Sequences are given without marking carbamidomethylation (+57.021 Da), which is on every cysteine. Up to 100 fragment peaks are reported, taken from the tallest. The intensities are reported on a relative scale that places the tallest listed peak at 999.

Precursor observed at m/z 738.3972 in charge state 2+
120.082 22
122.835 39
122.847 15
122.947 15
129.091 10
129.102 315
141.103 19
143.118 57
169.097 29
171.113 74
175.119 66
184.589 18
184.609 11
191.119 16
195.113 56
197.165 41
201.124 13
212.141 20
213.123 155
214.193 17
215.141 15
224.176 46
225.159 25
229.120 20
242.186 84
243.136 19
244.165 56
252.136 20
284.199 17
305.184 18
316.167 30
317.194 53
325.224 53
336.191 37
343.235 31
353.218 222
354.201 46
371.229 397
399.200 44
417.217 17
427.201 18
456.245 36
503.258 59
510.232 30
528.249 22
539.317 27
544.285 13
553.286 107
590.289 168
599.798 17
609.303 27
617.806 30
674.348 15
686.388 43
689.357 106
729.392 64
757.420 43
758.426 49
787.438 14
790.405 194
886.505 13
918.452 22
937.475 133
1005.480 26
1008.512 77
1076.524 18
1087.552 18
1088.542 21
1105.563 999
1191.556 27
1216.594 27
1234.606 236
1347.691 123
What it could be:
#1 KLEPAFTVSGEAAR (prob. 99%)
Mods: none
Formula: C65H106N18O21
Theoretical neutral mass: 1474.7780 Da
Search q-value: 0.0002
Precursor neutral mass: 1474.780 Da
Matched peaks: y_1 (175.119), y_3 (317.194), y_5 (503.258), y_6 (590.289), y_7 (689.357), y_8 (790.405), y_9 (937.475), y_10 (1008.512), y_11 (1105.563), y_11^2 (553.286), y_12 (1234.606), y_12^2 (617.806), y_13 (1347.691), y_13^2 (674.348), b_2 (242.186), b_3 (371.229), b_5 (539.317), b_6 (686.388), b_7 (787.438), b_8 (886.505), y_11-H2O (1087.552), y_11-NH3 (1088.542), y_11-H2O^2 (544.285), y_12-H2O (1216.594), b_2-H2O (224.176), b_2-NH3 (225.159), b_3-H2O (353.218), b_3-NH3 (354.201), a_2 (214.193), a_3 (343.235), precursor-H2O^2 (729.392), internal-PA-CO (141.103), internal-PA (169.097), internal-TV (201.124), internal-LE-CO (215.141), internal-LE (243.136), internal-PAF (316.167), imm F (120.082)

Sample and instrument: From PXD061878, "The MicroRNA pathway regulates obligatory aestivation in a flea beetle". Organism(s): Psylliodes chrysocephalus. Sample details: material: whole body, adult females (pool of 4). Cleaved with trypsin. The instrument was Q Exactive, and the fragmentation method was HCD.